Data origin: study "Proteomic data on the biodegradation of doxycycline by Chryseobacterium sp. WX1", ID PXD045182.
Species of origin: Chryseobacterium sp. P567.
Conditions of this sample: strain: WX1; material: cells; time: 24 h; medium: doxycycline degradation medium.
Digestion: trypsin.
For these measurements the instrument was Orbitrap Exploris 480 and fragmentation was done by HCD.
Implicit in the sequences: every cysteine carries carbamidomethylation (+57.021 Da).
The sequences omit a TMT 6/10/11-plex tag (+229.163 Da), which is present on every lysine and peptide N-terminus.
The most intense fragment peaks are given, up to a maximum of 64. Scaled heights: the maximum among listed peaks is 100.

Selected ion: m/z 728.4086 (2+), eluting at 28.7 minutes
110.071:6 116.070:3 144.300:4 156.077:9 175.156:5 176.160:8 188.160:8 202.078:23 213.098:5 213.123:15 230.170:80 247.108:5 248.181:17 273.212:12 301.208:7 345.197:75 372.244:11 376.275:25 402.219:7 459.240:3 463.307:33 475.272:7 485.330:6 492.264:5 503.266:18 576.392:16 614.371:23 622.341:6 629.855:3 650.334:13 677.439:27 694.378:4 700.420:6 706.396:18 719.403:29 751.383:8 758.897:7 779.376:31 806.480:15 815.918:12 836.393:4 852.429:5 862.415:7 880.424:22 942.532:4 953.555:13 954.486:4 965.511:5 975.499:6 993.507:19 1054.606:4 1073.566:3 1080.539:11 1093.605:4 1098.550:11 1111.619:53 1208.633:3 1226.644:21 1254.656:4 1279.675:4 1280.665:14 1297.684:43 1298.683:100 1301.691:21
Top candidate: DGTFETLSK - secure
Theoretical neutral mass: 1454.8023 Da; Precursor error: +0.3 ppm; Backbone bonds with an ion: 8 of 8
Explained peaks:
230.17 → whole tag
345.20 → b1
1111.62 → y8
463.31 → y2
779.38 → b5
719.40 → prec-H2O(2+)
677.44 → y4
376.28 → y1
880.42 → b6
993.51 → b7
503.27 → b3
576.39 → y3
806.48 → y5
953.56 → y6
650.33 → b4
1080.54 → b8
751.38 → a5
402.22 → b2
862.42 → b6-H2O
475.27 → a3
622.34 → a4
975.50 → b7-H2O
965.51 → a7
852.43 → a6
1093.61 → y8-H2O
1054.61 → y7